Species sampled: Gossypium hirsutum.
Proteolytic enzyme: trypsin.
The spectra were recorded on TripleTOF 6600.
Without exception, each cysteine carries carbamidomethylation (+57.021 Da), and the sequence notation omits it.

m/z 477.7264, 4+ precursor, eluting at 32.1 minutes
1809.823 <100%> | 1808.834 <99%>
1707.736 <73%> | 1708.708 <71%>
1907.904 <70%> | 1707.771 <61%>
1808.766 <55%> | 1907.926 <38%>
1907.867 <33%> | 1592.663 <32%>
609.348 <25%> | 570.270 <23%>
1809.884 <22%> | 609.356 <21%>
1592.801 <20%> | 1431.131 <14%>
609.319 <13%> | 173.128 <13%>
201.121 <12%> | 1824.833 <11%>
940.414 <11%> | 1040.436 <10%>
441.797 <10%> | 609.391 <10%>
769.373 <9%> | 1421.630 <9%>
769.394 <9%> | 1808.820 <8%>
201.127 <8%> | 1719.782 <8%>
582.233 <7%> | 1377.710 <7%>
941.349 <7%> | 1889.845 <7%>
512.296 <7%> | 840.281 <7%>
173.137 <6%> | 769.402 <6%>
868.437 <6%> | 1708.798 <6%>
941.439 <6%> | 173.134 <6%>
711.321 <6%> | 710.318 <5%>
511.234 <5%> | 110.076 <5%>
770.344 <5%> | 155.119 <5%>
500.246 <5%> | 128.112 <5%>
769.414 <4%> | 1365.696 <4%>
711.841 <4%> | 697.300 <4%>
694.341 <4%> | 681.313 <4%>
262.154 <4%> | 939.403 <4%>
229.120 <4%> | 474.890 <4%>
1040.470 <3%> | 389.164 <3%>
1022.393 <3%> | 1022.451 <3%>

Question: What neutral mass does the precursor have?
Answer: 1906.876 Da, the result of (m/z minus 1.00728) times 4.

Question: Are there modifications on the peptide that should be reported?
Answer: No modification to report.

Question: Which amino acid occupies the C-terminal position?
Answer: Arginine [R].

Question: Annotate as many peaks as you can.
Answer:
mz,ion
173.128,a2
201.121,b2
262.154,y2
500.246,y8++
512.296,y4
570.270,b11++
609.348,y5
769.373,y6
868.437,y7
1022.451,b10-H2O
1040.436,b10
1707.771,y15
1808.820,y16

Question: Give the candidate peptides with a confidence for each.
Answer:
1) VTDGNGHVEMVCPHLSR (99%)

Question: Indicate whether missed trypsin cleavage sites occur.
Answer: No missed cleavages.

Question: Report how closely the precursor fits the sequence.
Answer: Theory gives m/z 477.7267; the error is then -0.7 ppm.

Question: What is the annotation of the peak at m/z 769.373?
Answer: The signal at m/z 769.373 corresponds to y6, namely the last 6 residues (CPHLSR), charge 1+.